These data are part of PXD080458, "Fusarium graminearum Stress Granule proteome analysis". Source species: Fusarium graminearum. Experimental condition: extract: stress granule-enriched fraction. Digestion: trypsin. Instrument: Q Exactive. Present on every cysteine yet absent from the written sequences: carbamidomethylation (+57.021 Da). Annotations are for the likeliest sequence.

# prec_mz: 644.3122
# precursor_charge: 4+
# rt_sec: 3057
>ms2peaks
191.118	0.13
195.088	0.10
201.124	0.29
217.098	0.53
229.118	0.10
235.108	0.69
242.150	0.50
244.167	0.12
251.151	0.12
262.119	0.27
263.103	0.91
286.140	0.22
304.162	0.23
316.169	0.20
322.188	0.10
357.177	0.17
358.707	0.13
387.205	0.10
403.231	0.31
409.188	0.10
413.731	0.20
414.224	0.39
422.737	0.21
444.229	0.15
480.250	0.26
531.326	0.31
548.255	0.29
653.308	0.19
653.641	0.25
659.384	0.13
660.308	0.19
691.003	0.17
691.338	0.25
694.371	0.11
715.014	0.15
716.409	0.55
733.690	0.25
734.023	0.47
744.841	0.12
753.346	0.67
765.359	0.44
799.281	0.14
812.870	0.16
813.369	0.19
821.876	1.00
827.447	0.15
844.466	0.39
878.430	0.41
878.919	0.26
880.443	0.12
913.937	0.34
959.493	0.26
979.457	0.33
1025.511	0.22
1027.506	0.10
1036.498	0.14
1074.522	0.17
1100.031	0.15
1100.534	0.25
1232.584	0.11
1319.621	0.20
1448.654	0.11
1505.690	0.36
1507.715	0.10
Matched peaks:
- y2 +ER, 304.162
- y3 +V, 403.231
- y4 +K, 531.326
- y5 +Q, 659.384
- y6 +G, 716.409
- y6++, 358.707
- y7 +Q, 844.466
- y7++, 422.737
- y8 +D, 959.493
- y8++, 480.250
- y9 +D, 1074.522
- y11 +GT, 1232.584
- y12 +S, 1319.621
- y12++, 660.308
- y13 +E, 1448.654
- y14 +G, 1505.690
- y14++, 753.346
- y15++ +H, 821.876
- y15+++, 548.255
- y17++ +AL, 913.937
- y18++ +M, 979.457
- y18+++, 653.308
- y19+++ +L, 691.003
- y21++ +GA, 1100.031
- y21+++, 733.690
- b2 +FD, 263.103
- y7-NH3, 827.447
- y7-H2O++, 413.731
- y7-NH3++, 414.224
- y15-H2O++, 812.870
- y15-NH3++, 813.369
- b14-H2O++, 691.338
- a2, 235.108
- int(HG), 195.088
- int(DL-CO), 201.124
- int(DL), 229.118
- int(LGA), 242.150
- int(LH), 251.151
- int(DLG), 286.140
- int(ALM), 316.169
- int(ALH), 322.188
- int(DLGA), 357.177
- int(ALMA), 387.205
- y18+++ iso1, 653.641
- y21+++ iso1, 734.023
- y21++ iso1, 1100.534
Candidates, best first: {"FDLGALMALHGESGTDDQGQKVER": "99%"}
Elemental formula: C108H172N32O39S
Theoretical neutral mass: 2573.2180 Da
Error: +0.7 ppm
Share of listed intensity explained: 78%
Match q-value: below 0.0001
Species: Gibberella zeae
Measured neutral mass: 2573.220 Da
Order not fixed by the main ion series: F1-D2, G4-A5, A8-L9, G14-T15, E23-R24